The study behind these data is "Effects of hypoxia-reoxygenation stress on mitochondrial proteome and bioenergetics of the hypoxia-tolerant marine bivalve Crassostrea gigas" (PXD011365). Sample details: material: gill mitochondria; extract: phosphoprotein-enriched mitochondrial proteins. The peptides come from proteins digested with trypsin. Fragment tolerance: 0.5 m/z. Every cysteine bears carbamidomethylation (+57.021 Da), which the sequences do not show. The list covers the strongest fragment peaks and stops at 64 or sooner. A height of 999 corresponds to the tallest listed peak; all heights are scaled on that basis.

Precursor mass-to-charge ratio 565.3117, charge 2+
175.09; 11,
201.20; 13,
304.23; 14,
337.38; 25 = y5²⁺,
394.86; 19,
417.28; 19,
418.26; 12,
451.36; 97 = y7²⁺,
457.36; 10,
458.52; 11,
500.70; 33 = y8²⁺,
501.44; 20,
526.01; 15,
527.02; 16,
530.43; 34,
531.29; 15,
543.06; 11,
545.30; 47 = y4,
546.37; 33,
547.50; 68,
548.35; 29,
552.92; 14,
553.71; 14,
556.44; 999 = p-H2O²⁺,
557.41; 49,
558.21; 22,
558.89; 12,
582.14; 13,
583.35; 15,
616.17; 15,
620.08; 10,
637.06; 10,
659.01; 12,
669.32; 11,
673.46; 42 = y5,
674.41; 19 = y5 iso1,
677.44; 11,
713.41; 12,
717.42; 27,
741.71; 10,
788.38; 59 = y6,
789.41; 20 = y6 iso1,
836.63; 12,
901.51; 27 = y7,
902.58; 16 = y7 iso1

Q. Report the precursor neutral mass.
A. 1128.609 Da, found by subtracting 1.00728 from the m/z and multiplying the difference by 2.

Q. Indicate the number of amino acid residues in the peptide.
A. 9 residues in total.

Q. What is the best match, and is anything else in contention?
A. EVLDKQIER, 0.99

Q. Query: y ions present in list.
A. y4, y5, y6, y7 and y8.

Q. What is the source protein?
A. Tetraspanin (A0A8W8NIE7), residues 121 to 129.

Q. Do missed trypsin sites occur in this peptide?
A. missed=1; after K5.

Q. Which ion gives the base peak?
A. mz=556.44; ion=p-H2O²⁺; description=the whole peptide after loss of water